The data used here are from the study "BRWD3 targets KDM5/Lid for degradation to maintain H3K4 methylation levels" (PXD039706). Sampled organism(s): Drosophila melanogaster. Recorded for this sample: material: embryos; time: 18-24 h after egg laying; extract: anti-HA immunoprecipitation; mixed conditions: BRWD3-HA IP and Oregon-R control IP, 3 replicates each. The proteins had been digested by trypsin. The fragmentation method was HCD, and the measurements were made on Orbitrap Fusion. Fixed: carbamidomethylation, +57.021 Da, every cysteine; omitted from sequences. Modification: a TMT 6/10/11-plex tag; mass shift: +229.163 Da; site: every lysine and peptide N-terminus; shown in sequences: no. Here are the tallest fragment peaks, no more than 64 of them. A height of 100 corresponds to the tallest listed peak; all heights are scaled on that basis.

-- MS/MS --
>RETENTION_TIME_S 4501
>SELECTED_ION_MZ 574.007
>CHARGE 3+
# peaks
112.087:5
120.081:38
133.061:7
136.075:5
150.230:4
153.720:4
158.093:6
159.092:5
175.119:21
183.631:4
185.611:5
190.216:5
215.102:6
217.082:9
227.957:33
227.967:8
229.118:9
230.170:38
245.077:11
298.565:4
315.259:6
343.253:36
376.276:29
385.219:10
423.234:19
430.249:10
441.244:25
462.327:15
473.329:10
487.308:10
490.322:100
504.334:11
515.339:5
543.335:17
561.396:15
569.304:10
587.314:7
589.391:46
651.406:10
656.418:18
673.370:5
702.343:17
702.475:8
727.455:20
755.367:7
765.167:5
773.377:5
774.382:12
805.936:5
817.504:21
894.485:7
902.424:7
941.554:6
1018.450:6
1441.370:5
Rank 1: EALLAVDQFQK, secure, 99%
Mods: only the fixed ones | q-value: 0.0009 | From protein: Inner nuclear membrane protein Man1 (MAN1, Q7JRE4) | Protein's organism: Drosophila melanogaster | Observed mass: 1718.999 Da | Stretches of unproven order: E1-A2
Annotated peaks: {"120.08": "Imm-F", "230.17": "tag ion", "376.28": "y1+", "430.25": "b2+", "487.31": "y2-NH3+", "504.33": "y2+", "515.34": "a3+", "543.34": "b3+", "651.41": "y3+", "656.42": "b4+", "727.46": "b5+", "894.49": "y5+", "941.55": "b7+"}